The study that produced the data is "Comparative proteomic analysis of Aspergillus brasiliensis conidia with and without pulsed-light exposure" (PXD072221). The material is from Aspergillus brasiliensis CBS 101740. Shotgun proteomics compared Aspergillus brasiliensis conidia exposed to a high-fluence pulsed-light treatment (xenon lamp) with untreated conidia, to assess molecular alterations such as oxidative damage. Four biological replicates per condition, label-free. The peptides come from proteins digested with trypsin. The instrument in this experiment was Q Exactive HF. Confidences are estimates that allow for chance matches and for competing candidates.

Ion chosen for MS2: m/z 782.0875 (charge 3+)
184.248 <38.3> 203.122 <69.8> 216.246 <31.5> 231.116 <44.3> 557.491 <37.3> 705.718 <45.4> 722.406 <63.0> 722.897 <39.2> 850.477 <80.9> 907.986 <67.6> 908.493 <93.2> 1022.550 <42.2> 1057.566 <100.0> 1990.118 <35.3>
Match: MVAEVDQKEALASGQFRPLVR
Reliability: 0.60
Precursor neutral mass: 2343.241 Da
Peak labels:
1057.566 y19++
908.493 y16++ 13C
850.477 y15++
203.122 a2
907.986 y16++
722.406 y13++
231.116 b2